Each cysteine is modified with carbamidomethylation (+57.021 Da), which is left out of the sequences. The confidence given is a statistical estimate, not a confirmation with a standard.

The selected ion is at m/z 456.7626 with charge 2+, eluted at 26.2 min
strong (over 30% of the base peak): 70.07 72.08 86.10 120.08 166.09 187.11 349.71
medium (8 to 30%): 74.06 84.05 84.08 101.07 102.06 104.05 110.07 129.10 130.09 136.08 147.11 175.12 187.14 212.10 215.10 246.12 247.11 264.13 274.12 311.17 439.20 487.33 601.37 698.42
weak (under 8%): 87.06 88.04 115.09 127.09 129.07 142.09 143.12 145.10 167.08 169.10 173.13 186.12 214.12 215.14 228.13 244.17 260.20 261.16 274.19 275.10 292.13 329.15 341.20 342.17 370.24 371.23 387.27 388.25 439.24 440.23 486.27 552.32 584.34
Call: DVPNVQIK (confident)
Elemental formula: C40H69N11O13
Calculated monoisotopic mass: 911.5076 Da
Error: +3.3 ppm
Intensity explained: 60%
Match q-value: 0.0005
Order not shown by the fragments: D1-V2
Annotation:
* 70.07 = immonium P
* 72.08 = immonium V
* 84.05 = immonium Q-NH3
* 84.08 = immonium K-NH3
* 86.10 = immonium L/I
* 87.06 = immonium N
* 88.04 = a1
* 101.07 = immonium Q
* 129.10 = y1-H2O
* 130.09 = y1-NH3
* 147.11 = y1
* 186.12 = int(NV-CO)
* 187.11 = a2
* 212.10 = int(PN)
* 214.12 = int(NV)
* 215.10 = b2
* 228.13 = int(VQ)
* 244.17 = y4 2+
* 260.20 = y2
* 311.17 = int(VPN)
* 341.20 = y6-NH3 2+
* 342.17 = int(NVQ)
* 349.71 = y6 2+
* 370.24 = y3-H2O
* 371.23 = y3-NH3
* 388.25 = y3
* 487.33 = y4
* 552.32 = int(PNVQI)
* 584.34 = y5-NH3
* 601.37 = y5
* 698.42 = y6

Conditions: Apparently 1 µg total protein injected on a Q Exactive with a 12 cm column at room temperature; acetic acid may have been used in extraction. The proteins were cleaved with trypsin. Fragmentation was carried out by HCD.